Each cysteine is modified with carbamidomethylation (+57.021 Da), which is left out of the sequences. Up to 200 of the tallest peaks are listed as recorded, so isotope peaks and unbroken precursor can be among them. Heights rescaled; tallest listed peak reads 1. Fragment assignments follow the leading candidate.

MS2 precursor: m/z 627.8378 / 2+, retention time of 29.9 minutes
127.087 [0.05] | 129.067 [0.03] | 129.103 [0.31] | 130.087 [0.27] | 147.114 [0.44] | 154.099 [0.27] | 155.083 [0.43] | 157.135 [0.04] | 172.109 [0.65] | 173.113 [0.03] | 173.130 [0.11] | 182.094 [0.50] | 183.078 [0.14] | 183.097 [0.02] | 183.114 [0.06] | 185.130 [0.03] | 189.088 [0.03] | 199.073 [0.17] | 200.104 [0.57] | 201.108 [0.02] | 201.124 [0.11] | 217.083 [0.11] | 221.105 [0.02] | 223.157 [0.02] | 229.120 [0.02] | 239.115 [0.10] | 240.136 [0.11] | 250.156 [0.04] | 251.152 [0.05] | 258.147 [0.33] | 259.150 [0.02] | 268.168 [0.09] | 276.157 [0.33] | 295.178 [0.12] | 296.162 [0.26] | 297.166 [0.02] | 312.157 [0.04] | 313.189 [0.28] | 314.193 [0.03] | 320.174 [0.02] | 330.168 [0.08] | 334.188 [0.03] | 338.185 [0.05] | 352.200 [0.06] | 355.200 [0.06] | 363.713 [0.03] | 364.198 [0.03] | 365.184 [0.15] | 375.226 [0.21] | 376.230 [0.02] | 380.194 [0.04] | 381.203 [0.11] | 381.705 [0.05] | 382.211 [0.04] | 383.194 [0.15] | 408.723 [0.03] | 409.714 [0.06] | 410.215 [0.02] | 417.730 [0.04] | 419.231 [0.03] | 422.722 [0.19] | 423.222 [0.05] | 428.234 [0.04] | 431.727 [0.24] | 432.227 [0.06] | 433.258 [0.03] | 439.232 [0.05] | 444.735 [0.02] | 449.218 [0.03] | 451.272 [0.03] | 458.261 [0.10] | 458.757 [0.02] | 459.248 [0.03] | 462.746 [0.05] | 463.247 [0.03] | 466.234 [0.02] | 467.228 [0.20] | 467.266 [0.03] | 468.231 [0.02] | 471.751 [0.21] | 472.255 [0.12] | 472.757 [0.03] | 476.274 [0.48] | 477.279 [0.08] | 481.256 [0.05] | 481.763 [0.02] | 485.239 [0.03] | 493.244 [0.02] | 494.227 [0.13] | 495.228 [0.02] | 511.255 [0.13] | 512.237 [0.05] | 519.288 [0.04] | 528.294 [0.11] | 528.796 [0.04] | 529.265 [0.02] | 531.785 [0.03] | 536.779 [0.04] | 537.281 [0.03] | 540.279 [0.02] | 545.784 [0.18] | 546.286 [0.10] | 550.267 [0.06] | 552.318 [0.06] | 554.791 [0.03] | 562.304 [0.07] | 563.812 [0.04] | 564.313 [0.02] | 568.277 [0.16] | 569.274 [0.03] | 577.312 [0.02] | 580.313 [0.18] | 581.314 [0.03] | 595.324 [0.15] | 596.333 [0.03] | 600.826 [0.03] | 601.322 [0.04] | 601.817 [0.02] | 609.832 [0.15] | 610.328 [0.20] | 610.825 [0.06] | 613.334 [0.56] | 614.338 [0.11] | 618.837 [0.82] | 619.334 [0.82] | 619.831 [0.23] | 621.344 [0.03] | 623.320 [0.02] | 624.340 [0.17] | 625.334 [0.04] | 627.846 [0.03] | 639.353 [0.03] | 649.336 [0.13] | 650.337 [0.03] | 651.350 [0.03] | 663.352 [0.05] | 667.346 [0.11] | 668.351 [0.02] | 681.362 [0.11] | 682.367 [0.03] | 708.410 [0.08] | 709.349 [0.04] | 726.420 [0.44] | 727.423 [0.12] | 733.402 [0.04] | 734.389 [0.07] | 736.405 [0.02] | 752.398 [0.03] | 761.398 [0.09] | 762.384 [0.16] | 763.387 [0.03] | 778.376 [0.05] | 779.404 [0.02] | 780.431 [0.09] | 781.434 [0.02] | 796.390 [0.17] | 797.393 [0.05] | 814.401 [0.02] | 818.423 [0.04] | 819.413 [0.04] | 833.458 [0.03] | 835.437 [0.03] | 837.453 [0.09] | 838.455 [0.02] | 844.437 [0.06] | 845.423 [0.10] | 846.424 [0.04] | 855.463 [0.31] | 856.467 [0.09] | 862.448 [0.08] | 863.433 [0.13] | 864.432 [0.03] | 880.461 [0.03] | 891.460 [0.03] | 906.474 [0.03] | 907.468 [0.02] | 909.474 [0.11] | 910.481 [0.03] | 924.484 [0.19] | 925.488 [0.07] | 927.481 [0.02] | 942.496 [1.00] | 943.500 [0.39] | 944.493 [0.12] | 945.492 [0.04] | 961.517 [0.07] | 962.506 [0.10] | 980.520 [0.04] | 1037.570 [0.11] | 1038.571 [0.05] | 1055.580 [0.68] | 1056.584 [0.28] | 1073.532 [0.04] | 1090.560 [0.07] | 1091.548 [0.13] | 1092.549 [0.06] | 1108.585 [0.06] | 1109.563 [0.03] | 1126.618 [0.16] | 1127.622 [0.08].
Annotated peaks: 147.114 (y1 +K) | 276.157 (y2 +E) | 375.226 (y3 +V) | 476.274 (y4 +T) | 613.334 (y5 +H) | 726.420 (y6 +L) | 363.713 (y6 2+) | 855.463 (y7 +E) | 428.234 (y7 2+) | 942.496 (y8 +S) | 471.751 (y8 2+) | 1055.580 (y9 +L) | 528.294 (y9 2+) | 1126.618 (y10 +A) | 563.812 (y10 2+) | 200.104 (b2 +QA) | 313.189 (b3 +L) | 529.265 (b5 +SE) | 779.404 (b7 +LH) | 880.461 (b8 +T) | 554.791 (b10 2+ +VE) | 129.103 (y1-H2O) | 130.087 (y1-NH3) | 258.147 (y2-H2O) | 458.261 (y4-H2O) | 459.248 (y4-NH3) | 595.324 (y5-H2O) | 708.410 (y6-H2O) | 355.200 (y6-NH3 2+) | 837.453 (y7-H2O) | 419.231 (y7-H2O 2+) | 924.484 (y8-H2O) | 462.746 (y8-H2O 2+) | 1037.570 (y9-H2O) | 519.288 (y9-H2O 2+) | 182.094 (b2-H2O) | 183.078 (b2-NH3) | 295.178 (b3-H2O) | 296.162 (b3-NH3) | 382.211 (b4-H2O) | 383.194 (b4-NH3) | 511.255 (b5-H2O) | 512.237 (b5-NH3) | 624.340 (b6-H2O) | 761.398 (b7-H2O) | 762.384 (b7-NH3) | 381.203 (b7-H2O 2+) | 862.448 (b8-H2O) | 863.433 (b8-NH3) | 431.727 (b8-H2O 2+) | 961.517 (b9-H2O) | 962.506 (b9-NH3) | 1090.560 (b10-H2O) | 1091.548 (b10-NH3) | 545.784 (b10-H2O 2+) | 172.109 (a2) | 618.837 (precursor-H2O 2+) | 627.846 (precursor 2+) | 157.135 (int AL-CO) | 173.130 (int LS-CO) | 183.114 (int LS-H2O) | 185.130 (int AL) | 189.088 (int SE-CO) | 199.073 (int SE-H2O) | 201.124 (int LS) | 217.083 (int SE) | 221.105 (int HT-H2O) | 223.157 (int LH-CO) | 229.120 (int VE) | 239.115 (int HT) | 251.152 (int LH) | 312.157 (int LSE-H2O) | 320.174 (int HTV-H2O) | 330.168 (int LSE) | 334.188 (int LHT-H2O) | 338.185 (int HTV) | 352.200 (int LHT) | 380.194 (int ELH) | 451.272 (int LHTV) | 467.228 (int SELH) | 173.113 (a2 iso1) | 183.097 (b2-H2O iso1) | 201.108 (b2 iso1) | 259.150 (y2-H2O iso1) | 297.166 (b3-NH3 iso1) | 314.193 (b3 iso1) | 376.230 (y3 iso1) | 381.705 (b7-H2O 2+ iso1) | 432.227 (b8-H2O 2+ iso1) | 463.247 (y8-H2O 2+ iso1) | 468.231 (int SELH iso1) | 472.255 (y8 2+ iso1) | 472.757 (y8 2+ iso2) | 477.279 (y4 iso1) | 528.796 (y9 2+ iso1) | 546.286 (b10-H2O 2+ iso1) | 564.313 (y10 2+ iso1) | 596.333 (y5-H2O iso1) | 614.338 (y5 iso1) | 619.334 (precursor-H2O 2+ iso1) | 619.831 (precursor-H2O 2+ iso2) | 727.423 (y6 iso1) | 763.387 (b7-NH3 iso1) | 838.455 (y7-H2O iso1) | 856.467 (y7 iso1) | 864.432 (b8-NH3 iso1) | 925.488 (y8-H2O iso1) | 943.500 (y8 iso1) | 1038.571 (y9-H2O iso1) | 1056.584 (y9 iso1) | 1092.549 (b10-NH3 iso1) | 1127.622 (y10 iso1)
Call: QALSELHTVEK
Conf.: 99%
PTMs: none
Molecular formula: C54H91N15O19
Theoretical neutral mass: 1253.6616 Da
Precursor error: -0.4 ppm
Share of listed intensity explained: 76%
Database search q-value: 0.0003
Termini: one end was not made by the enzyme

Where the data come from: Digestion protease: trypsin. For these measurements the instrument was Orbitrap Exploris 480 and fragmentation was done by HCD.